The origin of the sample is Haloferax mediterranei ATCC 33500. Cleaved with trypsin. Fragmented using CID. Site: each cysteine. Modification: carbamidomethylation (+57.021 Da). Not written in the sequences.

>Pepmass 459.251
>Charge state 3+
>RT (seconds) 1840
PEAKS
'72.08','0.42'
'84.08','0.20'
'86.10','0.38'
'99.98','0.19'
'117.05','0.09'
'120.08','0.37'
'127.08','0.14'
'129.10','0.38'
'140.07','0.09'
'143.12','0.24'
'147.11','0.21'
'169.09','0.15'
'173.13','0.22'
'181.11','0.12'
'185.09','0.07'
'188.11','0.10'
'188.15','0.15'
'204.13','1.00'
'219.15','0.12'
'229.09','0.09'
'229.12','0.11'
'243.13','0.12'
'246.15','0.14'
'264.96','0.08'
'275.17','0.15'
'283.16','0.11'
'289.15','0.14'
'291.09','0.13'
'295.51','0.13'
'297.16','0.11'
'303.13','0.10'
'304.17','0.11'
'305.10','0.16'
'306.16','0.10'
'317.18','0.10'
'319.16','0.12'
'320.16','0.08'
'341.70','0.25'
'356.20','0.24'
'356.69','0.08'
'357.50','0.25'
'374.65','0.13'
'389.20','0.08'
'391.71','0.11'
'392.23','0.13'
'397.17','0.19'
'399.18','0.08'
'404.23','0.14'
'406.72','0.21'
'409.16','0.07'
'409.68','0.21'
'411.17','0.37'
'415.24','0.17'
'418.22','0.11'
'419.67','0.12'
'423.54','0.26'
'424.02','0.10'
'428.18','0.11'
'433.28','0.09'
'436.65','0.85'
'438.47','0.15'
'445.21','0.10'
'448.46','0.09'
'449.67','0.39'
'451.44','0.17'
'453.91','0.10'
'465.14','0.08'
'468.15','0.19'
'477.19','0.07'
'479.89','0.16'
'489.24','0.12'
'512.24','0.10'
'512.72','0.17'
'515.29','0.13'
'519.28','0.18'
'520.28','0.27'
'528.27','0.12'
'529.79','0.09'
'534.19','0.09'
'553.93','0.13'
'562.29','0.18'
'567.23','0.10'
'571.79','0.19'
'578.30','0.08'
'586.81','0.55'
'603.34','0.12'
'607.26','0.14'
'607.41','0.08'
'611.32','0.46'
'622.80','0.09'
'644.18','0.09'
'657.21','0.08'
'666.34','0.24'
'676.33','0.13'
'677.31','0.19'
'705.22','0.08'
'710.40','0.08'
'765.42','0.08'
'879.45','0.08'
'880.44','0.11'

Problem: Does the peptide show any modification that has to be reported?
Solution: Reportable modification: yes; deamidation on N10.

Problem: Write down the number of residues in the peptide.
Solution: It has 12 residues.

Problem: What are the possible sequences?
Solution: NRKPDVFTVN(+0.98)GK (prob. 99%)

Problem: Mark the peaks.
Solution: imm(V) at 72.08, imm(K-NH3) at 84.08, imm(F) at 120.08, y1-H2O at 129.10, y1 at 147.11, y2 at 204.13, b5-H2O²⁺ at 297.16, y3 at 319.16, y9²⁺ at 489.24, y5 at 519.28, b9-H2O²⁺ at 520.28, b10-NH3²⁺ at 578.30, b10²⁺ at 586.81, b5 at 611.32, y6 at 666.34, b6 at 710.40, y7 at 765.42, y8 at 880.44

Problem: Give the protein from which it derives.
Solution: Membrane protein (aniA, I3R6M2), residues 243 to 254.